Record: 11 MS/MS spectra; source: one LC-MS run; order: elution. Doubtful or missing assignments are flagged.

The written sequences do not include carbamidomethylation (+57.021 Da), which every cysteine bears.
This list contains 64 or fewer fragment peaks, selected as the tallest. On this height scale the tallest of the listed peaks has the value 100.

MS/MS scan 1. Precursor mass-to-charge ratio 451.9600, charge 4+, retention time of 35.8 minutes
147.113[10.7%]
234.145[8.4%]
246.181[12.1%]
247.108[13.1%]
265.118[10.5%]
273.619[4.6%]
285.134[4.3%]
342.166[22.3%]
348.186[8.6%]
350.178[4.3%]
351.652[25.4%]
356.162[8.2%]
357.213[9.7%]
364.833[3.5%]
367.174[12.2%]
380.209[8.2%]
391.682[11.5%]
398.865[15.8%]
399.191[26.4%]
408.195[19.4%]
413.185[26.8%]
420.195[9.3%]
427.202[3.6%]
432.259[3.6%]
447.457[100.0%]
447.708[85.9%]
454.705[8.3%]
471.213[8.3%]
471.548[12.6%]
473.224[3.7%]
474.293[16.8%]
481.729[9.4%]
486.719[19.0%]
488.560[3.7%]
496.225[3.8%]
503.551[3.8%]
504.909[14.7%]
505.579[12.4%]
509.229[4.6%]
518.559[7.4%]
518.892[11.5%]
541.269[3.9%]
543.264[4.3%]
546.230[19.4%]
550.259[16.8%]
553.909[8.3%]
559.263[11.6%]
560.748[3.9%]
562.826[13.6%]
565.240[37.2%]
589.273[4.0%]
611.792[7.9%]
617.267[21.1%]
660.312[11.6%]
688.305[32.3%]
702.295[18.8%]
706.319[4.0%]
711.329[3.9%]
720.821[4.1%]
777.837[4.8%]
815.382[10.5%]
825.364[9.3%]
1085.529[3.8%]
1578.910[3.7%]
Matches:
1) EYDRAAHFLHGCNSK, probability 0.99
Theoretical neutral mass: 1803.8111 Da
Protein's organism: Homo sapiens
Fragment ions: 147.113 y(1), 234.145 y(2), 265.118 a(2), 273.619 b(4)-H2O^2, 285.134 int. HF, 348.186 y(3), 350.178 y(12)^4, 351.652 y(6)^2, 367.174 y(9)^3, 399.191 y(7)-H2O^2, 408.195 y(7)^2, 413.185 b(7)-H2O^2, 447.457 precursor-H2O^4, 447.708 precursor-NH3^4, 481.729 y(8)^2, 486.719 b(8)-H2O^2, 504.909 y(13)^3, 543.264 b(9)-H2O^2, 546.230 b(4)-H2O, 550.259 y(9)^2, 559.263 y(14)^3, 565.240 y(5), 611.792 b(10)-H2O^2, 617.267 b(5)-H2O, 688.305 b(6)-H2O, 702.295 y(6), 706.319 b(6), 777.837 b(13)-NH3^2, 815.382 y(7), 825.364 b(7)-H2O

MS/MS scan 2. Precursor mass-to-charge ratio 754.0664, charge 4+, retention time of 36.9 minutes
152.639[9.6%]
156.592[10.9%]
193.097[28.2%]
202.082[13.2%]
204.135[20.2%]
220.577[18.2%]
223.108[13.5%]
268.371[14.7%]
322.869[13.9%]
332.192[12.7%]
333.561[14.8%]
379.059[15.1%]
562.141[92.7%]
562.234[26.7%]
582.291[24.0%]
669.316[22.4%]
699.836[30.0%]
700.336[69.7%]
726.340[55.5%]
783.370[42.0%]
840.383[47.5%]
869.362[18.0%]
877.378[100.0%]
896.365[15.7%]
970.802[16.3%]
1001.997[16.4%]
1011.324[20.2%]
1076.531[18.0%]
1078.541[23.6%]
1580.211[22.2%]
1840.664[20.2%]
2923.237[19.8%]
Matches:
1) SGGNSYGSGGASYNPGSHGGYGGGSGGGSSYQGK at M+1, probability 0.90
Theoretical neutral mass: 3011.2302 Da
Protein's organism: Homo sapiens
Fragment ions: 202.082 b(3), 204.135 y(2), 332.192 y(3), 582.291 y(5), 669.316 y(6), 726.340 y(7), 840.383 y(9), 877.378 y(20)^2

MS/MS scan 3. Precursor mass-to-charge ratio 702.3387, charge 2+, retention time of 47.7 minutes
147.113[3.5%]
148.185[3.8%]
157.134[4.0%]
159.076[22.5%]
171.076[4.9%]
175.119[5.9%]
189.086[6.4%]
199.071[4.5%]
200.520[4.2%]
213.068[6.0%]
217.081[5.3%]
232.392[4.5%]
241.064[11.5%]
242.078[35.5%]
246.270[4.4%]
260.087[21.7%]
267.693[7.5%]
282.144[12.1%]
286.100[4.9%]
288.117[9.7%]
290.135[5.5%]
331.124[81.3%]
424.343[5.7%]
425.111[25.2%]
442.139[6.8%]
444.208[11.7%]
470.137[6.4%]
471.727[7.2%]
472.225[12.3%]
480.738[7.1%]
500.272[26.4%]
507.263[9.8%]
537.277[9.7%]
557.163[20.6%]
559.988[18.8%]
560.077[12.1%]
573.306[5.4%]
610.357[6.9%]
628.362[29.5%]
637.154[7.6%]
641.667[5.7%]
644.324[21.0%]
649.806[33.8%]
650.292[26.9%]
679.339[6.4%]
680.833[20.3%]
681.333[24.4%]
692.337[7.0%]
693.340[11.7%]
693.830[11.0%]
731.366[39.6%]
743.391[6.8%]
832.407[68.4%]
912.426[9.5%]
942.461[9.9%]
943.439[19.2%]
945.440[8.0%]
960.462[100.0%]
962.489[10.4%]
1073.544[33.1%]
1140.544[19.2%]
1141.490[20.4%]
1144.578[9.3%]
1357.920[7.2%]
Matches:
1) [Carbamyl]-SEAIQTSHFQGR, probability 0.99
Theoretical neutral mass: 1402.6589 Da
Protein's organism: Homo sapiens
Fragment ions: 171.076 int. TS-H2O, 175.119 y(1), 189.086 int. TS, 242.078 b(2)-H2O, 260.087 b(2), 331.124 b(3), 444.208 b(4), 471.727 y(8)-H2O^2, 472.225 y(8)-NH3^2, 480.738 y(8)^2, 507.263 y(4), 537.277 y(9)^2, 644.324 y(5), 693.340 precursor-H2O^2, 693.830 precursor-NH3^2, 731.366 y(6), 832.407 y(7), 942.461 y(8)-H2O, 943.439 y(8)-NH3, 960.462 y(8), 1073.544 y(9), 1144.578 y(10)

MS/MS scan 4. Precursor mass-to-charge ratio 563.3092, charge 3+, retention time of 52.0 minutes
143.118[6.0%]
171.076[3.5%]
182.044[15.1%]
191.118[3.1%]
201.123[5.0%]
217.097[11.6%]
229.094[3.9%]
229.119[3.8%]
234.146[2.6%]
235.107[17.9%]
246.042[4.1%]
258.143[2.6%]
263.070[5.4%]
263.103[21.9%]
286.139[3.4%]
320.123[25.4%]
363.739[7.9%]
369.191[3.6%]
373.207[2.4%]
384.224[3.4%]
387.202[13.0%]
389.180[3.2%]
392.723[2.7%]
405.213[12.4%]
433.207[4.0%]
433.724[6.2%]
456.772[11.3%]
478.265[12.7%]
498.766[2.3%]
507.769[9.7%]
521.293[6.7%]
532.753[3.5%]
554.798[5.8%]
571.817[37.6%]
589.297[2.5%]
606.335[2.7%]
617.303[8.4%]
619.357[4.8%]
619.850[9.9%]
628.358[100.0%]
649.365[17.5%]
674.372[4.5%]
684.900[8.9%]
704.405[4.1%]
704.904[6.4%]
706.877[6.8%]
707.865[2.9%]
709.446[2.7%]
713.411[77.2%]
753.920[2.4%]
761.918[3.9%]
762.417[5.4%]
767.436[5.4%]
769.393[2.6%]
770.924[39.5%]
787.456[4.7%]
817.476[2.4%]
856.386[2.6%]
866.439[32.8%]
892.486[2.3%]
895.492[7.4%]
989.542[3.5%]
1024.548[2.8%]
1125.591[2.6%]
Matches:
1) FDGILTEGEGPRRLK, probability 0.99
Theoretical neutral mass: 1686.9053 Da
Protein's organism: Homo sapiens
Fragment ions: 235.107 a(2), 263.103 b(2), 286.139 int. DGI, 320.123 b(3), 363.739 y(6)^2, 405.213 a(4), 433.207 b(4), 456.772 y(8)^2, 521.293 y(9)^2, 571.817 y(10)^2, 619.357 y(11)-H2O^2, 619.850 y(11)-NH3^2, 628.358 y(11)^2, 684.900 y(12)^2, 704.405 y(13)-H2O^2, 704.904 y(13)-NH3^2, 709.446 y(6)-NH3, 713.411 y(13)^2, 761.918 y(14)-H2O^2, 762.417 y(14)-NH3^2, 770.924 y(14)^2, 1024.548 y(9)-NH3, 1125.591 y(10)-NH3

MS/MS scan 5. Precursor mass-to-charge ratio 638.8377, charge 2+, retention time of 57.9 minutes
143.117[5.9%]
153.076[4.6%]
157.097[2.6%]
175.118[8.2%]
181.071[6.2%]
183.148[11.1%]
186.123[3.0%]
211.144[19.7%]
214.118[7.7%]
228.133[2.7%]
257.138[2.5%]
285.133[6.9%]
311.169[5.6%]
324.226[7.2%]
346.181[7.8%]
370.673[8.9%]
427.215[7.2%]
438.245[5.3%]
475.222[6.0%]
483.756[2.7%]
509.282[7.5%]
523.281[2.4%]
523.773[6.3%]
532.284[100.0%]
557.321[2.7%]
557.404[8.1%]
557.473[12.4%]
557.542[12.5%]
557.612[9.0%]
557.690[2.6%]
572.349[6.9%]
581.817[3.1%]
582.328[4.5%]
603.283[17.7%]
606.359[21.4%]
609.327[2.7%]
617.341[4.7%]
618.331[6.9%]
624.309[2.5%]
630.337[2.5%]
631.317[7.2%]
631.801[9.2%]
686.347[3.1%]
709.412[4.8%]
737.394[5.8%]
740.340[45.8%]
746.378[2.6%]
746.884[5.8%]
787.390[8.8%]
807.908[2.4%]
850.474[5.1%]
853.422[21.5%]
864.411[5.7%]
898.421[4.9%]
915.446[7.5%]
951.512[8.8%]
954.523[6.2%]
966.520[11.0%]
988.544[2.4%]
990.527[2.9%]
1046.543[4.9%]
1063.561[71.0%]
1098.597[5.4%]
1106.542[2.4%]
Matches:
1) [Carbamyl]-AVPLIHQEGNR, probability 0.90
Theoretical neutral mass: 1275.6684 Da
Protein's organism: Homo sapiens
Fragment ions: 175.118 y(1), 183.148 int. PL-CO, 186.123 a(2), 211.144 int. PL, 214.118 b(2), 311.169 b(3), 324.226 int. PLI, 346.181 y(3), 370.673 y(6)^2, 427.215 y(7)^2, 475.222 y(4), 483.756 y(8)^2, 523.281 y(9)-H2O^2, 523.773 y(9)-NH3^2, 532.284 y(9)^2, 581.817 y(10)^2, 603.283 y(5), 740.340 y(6), 853.422 y(7), 1063.561 y(9)

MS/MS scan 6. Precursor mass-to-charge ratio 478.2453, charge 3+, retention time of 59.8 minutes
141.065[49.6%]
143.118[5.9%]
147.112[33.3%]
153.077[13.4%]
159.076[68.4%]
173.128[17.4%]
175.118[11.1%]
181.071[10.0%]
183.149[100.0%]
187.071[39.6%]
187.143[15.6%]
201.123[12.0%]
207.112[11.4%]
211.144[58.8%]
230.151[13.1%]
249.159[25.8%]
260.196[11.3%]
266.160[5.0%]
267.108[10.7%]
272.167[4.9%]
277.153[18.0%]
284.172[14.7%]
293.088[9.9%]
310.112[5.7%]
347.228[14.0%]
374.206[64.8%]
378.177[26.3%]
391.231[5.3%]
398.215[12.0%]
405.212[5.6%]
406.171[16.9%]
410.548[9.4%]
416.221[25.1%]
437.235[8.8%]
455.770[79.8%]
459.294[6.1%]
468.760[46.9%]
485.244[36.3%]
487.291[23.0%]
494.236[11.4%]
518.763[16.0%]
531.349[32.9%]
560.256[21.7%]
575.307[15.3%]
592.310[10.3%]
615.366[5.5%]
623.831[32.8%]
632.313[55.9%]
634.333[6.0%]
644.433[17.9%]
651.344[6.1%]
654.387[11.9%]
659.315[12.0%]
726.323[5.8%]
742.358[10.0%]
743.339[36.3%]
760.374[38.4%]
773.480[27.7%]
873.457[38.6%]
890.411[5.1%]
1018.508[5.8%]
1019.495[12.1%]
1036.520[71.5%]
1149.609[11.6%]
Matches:
1) GQ[Deamidated]PIYIQFSNHK, probability 0.99
Theoretical neutral mass: 1431.7147 Da
Protein's organism: Homo sapiens
Fragment ions: 147.112 y(1), 159.076 a(2), 187.071 b(2), 266.160 y(2)-H2O, 284.172 y(2), 374.206 int. PIY, 398.215 y(3), 405.212 int. YIQ, 416.221 y(10)^3, 437.235 y(7)^2, 485.244 y(4), 487.291 int. PIYI, 518.763 y(8)^2, 575.307 y(9)^2, 623.831 y(10)^2, 632.313 y(5), 742.358 y(6)-H2O, 743.339 y(6)-NH3, 760.374 y(6), 873.457 y(7), 1019.495 y(8)-NH3, 1036.520 y(8), 1149.609 y(9)

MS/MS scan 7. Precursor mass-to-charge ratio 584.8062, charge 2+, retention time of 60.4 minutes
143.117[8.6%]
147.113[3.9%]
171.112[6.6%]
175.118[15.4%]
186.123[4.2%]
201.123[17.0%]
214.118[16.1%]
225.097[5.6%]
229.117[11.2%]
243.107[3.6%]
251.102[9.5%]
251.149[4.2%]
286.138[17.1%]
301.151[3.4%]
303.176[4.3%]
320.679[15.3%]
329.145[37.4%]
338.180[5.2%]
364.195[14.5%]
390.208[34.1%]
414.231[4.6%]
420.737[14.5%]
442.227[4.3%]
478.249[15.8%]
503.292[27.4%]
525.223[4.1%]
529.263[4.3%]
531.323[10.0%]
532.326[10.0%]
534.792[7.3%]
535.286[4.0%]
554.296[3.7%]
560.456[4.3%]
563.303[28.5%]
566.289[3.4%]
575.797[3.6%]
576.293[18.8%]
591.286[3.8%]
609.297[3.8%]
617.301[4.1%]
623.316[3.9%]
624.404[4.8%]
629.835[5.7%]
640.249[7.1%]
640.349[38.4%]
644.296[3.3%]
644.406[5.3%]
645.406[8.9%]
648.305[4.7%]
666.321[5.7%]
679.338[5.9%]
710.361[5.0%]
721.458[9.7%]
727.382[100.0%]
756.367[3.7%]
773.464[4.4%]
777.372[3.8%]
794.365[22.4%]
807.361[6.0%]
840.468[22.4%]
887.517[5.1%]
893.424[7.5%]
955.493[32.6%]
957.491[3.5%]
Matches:
1) [Carbamyl]-GLDISHISQR, probability 0.99
Theoretical neutral mass: 1167.5996 Da
Protein's organism: Homo sapiens
Fragment ions: 175.118 y(1), 186.123 a(2), 201.123 int. IS, 214.118 b(2), 225.097 int. SH, 229.117 int. LD, 251.149 int. HI, 301.151 a(3), 303.176 y(2), 320.679 y(5)^2, 329.145 b(3), 338.180 int. ISH, 364.195 y(6)^2, 390.208 y(3), 414.231 a(4), 420.737 y(7)^2, 442.227 b(4), 478.249 y(8)^2, 503.292 y(4), 529.263 b(5), 534.792 y(9)^2, 575.797 precursor-H2O^2, 576.293 precursor-NH3^2, 640.349 y(5), 648.305 b(6)-H2O, 666.321 b(6), 710.361 y(6)-NH3, 727.382 y(6), 840.468 y(7), 955.493 y(8)

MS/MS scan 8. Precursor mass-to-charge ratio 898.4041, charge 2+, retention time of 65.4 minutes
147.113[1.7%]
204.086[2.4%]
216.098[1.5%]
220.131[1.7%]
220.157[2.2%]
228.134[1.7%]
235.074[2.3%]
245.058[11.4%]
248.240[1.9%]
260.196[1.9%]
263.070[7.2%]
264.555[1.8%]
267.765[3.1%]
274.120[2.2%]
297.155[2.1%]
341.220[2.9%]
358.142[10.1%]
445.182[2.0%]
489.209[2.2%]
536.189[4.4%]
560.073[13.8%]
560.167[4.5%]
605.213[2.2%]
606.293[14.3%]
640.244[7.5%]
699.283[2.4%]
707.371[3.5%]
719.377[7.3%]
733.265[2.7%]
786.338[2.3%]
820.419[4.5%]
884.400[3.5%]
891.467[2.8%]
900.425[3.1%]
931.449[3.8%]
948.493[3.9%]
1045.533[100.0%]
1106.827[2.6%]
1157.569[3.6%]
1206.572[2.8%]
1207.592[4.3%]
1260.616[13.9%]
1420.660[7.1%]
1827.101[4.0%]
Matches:
1) CTLCSQPGATIGCEIK at M+1, probability 0.80
2) CTLCSQ[Deamidated]PGATIGCEIK, probability 0.05
The extra dalton could be deamidation or an isotope peak.
Protein's organism: Homo sapiens
Fragment ions (first sequence): 147.113 y(1), 216.098 int. SQ, 260.196 y(2), 274.120 int. LC, 489.209 int. LCSQ, 606.293 y(5), 719.377 y(6), 733.265 b(6)-NH3, 820.419 y(7), 891.467 y(8), 931.449 y(9)-NH3, 948.493 y(9), 1045.533 y(10), 1260.616 y(12), 1420.660 y(13)

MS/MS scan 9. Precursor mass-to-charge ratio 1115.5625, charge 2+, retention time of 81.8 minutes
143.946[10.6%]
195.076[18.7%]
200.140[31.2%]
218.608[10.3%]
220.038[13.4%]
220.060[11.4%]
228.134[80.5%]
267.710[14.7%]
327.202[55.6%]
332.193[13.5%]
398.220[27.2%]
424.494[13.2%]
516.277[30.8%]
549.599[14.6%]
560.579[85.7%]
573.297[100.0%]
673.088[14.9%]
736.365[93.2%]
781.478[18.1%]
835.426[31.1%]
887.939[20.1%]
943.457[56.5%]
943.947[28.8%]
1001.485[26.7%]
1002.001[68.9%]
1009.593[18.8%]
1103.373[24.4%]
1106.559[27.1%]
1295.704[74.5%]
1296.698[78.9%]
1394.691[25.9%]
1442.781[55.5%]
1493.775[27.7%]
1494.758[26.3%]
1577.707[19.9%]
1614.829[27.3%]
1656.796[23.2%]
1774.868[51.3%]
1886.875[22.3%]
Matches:
1) NLVQCGDFPHLLVYGPSGAGK at M+1, probability 0.90
Theoretical neutral mass: 2228.1048 Da
Protein's organism: Homo sapiens
Fragment ions: 200.140 a(2), 228.134 b(2), 327.202 b(3), 332.193 y(4), 516.277 y(6), 573.297 y(7), 736.365 y(8), 835.426 y(9), 887.939 y(17)^2, 943.457 y(18)-NH3^2, 1001.485 y(19)^2, 1106.559 precursor-NH3^2, 1295.704 y(13), 1296.698 y(13) isotope, 1394.691 b(12), 1442.781 y(14), 1493.775 b(13), 1614.829 y(16), 1656.796 b(14), 1774.868 y(17)

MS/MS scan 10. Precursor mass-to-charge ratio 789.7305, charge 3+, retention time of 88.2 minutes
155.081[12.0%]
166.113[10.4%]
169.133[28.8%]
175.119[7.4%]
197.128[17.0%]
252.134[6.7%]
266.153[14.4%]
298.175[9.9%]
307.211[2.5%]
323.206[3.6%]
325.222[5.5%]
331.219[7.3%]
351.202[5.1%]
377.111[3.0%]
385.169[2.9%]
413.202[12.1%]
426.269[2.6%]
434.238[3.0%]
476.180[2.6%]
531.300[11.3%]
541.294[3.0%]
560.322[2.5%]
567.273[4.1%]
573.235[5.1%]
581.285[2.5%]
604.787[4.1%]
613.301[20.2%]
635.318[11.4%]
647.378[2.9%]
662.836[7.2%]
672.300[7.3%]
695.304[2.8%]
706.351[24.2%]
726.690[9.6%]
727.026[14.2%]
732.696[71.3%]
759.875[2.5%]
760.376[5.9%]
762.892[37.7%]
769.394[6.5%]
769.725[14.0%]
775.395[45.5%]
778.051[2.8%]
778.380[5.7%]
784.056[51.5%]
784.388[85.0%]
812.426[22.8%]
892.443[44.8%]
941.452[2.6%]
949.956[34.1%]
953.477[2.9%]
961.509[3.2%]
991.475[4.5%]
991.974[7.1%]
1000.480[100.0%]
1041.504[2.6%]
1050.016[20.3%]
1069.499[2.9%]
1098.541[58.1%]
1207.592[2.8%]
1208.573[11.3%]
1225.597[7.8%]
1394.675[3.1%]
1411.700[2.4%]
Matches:
1) [Carbamyl]-KPVTDCVISVPSFFTDAERR, probability 0.99
Theoretical neutral mass: 2366.1689 Da
Protein's organism: Homo sapiens
Fragment ions: 166.113 y(2)^2, 169.133 int. PV-CO, 175.119 y(1), 197.128 int. PV, 252.134 b(2)-NH3, 266.153 y(4)^2, 298.175 int. PVT, 331.219 y(2), 351.202 b(3)-NH3, 377.111 int. TDC, 413.202 b(7)-H2O^2, 476.180 int. VTDC, 531.300 y(4), 567.273 b(5)-NH3, 573.235 int. PVTDC, 604.787 y(10)-NH3^2, 613.301 y(10)^2, 662.836 y(11)^2, 672.300 int. PVTDCV, 695.304 int. PSFFTD, 706.351 y(12)^2, 732.696 y(19)^3, 762.892 y(13)^2, 784.056 precursor-NH3^3, 784.388 precursor-NH3^3 isotope, 812.426 y(14)^2, 892.443 y(15)^2, 949.956 y(16)^2, 991.475 y(17)-H2O^2, 991.974 y(17)-NH3^2, 1000.480 y(17)^2, 1041.504 y(8), 1050.016 y(18)^2, 1098.541 y(19)^2, 1207.592 y(10)-H2O, 1208.573 y(10)-NH3, 1225.597 y(10), 1394.675 y(12)-NH3, 1411.700 y(12)

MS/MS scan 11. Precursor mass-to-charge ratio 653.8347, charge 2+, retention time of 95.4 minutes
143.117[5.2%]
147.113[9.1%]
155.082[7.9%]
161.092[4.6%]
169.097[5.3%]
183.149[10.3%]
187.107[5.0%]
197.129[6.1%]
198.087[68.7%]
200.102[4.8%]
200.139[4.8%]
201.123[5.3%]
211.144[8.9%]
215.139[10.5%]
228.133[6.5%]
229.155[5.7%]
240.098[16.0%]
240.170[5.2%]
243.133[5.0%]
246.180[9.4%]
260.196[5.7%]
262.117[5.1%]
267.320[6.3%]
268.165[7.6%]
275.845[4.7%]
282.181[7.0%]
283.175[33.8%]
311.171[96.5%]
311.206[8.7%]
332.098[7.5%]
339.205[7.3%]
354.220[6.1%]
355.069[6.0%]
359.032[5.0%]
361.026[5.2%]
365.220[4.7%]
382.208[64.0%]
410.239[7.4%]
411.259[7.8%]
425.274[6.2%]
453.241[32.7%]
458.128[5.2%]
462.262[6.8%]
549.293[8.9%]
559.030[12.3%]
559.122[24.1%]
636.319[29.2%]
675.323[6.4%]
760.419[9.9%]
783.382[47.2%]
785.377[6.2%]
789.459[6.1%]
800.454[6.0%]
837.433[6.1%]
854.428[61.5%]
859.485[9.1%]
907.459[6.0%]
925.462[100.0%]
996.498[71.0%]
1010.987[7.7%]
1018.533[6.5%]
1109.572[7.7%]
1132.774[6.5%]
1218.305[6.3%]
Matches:
1) [Carbamyl]-GPLAAAFSSSEVK, probability 0.99
Theoretical neutral mass: 1305.6565 Da
Protein's organism: Homo sapiens
Fragment ions: 147.113 y(1), 183.149 int. PL-CO, 198.087 b(2), 211.144 int. PL, 229.155 y(2)-NH3, 246.180 y(2), 282.181 int. PLA, 283.175 a(3), 311.171 b(3), 382.208 b(4), 453.241 b(5), 549.293 y(5), 636.319 y(6), 783.382 y(7), 854.428 y(8), 907.459 y(9)-H2O, 925.462 y(9), 996.498 y(10), 1109.572 y(11)

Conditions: The sample analysed here came from Homo sapiens. The sample: strain: NB4; material: cells; medium: RPMI-1640; method: label-free nanoLC-MS/MS, Q Exactive, Top10 HCD. Protein cleavage by trypsin. Precursors were fragmented using HCD.